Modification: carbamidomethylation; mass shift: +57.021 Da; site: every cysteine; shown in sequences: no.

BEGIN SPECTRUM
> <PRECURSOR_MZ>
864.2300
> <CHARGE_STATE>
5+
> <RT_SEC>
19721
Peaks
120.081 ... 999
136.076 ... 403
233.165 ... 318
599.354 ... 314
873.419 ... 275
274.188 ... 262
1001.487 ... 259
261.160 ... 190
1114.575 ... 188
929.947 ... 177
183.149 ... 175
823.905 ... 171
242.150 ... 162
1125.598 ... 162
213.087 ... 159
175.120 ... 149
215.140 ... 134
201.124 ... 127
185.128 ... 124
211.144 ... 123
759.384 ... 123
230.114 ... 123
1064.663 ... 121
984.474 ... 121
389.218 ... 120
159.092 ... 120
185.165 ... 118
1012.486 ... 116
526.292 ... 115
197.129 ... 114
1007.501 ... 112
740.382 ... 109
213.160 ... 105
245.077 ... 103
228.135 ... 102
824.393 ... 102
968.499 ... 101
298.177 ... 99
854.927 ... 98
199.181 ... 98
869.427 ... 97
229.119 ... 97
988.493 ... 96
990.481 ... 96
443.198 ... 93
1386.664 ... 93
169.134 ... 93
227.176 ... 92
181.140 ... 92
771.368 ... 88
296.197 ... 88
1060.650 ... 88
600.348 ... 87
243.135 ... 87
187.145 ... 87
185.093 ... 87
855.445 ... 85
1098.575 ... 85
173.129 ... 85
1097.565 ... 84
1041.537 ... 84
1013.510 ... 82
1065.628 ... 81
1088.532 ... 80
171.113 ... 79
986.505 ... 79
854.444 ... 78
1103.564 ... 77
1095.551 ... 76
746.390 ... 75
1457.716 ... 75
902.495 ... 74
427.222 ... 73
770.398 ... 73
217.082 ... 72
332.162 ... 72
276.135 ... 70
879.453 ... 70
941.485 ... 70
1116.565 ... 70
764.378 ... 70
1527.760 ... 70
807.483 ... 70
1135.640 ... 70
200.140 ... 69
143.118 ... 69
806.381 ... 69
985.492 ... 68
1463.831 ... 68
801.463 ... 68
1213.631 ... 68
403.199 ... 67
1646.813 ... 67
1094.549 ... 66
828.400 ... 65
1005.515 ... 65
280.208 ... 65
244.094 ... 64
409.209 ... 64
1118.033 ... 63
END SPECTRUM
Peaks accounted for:
* 175.120 = y1
* 274.188 = y2
* 389.218 = y3
* 599.354 = y5
* 759.384 = y6
* 873.419 = y7
* 1001.487 = y8
* 1114.575 = y9
* 1213.631 = y10
* 1457.716 = y12
* 1041.537 = y18++
* 261.160 = b2
* 1646.813 = b14
* 823.905 = b14++
* 929.947 = b16++
* 1118.033 = b19++
* 233.165 = a2
* 298.177 = internal PIS
* 427.222 = internal PISE
* 526.292 = internal PISEV
* 120.081 = imm(F)
Best candidate: FLGPEIFFHPEFANPDFTQPISEVVDEVIQNCPIDVR picked at isotope +1 [fairly confident]
PTMs: only the fixed ones; Molecular formula: C199H291N47O59S; Bonds covered: 14 of 36; Precursor neutral mass: 4316.114 Da (M+1 peak); Order not fixed by the main ion series: F1-L2, G3-N14, P15-D16, F17-Q19, P20-V25, D26-E27, P33-I34

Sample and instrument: Sample species: Homo sapiens. Conditions of this sample: strain: RPE-1; material: cells. Cleavage enzyme: trypsin. Note that fragmentation was by HCD.